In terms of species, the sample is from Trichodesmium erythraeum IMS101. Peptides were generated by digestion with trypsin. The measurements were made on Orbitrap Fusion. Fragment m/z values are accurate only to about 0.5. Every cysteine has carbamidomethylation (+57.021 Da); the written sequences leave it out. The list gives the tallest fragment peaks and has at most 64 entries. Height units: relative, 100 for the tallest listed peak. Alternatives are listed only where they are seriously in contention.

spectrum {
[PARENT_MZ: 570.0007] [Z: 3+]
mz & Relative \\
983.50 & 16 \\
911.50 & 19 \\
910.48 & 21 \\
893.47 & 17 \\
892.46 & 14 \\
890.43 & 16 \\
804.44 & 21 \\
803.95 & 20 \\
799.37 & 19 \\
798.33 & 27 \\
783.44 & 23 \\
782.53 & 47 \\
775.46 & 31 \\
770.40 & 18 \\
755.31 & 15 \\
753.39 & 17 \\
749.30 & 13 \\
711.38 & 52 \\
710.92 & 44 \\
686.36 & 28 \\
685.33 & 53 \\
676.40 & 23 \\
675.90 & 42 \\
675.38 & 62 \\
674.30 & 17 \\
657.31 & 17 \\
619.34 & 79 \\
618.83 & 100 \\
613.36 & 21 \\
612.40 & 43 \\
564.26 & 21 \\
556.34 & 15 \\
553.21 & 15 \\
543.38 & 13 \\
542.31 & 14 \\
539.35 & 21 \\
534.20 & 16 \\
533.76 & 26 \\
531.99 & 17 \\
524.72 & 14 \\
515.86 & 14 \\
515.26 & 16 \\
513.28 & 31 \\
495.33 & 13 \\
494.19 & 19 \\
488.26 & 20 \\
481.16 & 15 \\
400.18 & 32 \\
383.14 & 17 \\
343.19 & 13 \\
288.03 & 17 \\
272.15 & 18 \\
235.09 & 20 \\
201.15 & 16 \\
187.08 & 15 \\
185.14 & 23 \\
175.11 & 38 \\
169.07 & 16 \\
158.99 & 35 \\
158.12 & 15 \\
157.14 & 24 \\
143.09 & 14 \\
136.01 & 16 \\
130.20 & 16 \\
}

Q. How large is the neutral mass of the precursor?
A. Mass (neutral) 1706.980 Da, computed as (m/z − 1.00728) × 3.

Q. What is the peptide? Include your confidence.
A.
1. TGEALGIQGLVIPQRR (99%)

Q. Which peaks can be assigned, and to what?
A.
m/z 618.83: y11^2+
m/z 675.38: y12^2+
m/z 711.38: y13^2+
m/z 175.11: y1
m/z 158.99: b2
m/z 775.46: y14^2+
m/z 533.76: y9^2+
m/z 157.14: y1-H2O
m/z 564.26: p-H2O^3+
m/z 804.44: y15^2+
m/z 539.35: y4-NH3
m/z 770.40: b8
m/z 288.03: b3
m/z 556.34: y4

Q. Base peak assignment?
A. The m/z 618.83 peak is y11^2+, meaning the last 11 residues (GIQGLVIPQRR), charge 2+.

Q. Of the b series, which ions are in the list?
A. b2, b3 and b8.

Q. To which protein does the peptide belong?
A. RNA methyltransferase, TrmH family, group 3 (Tery_2313, Q112N7), residues 154 to 169.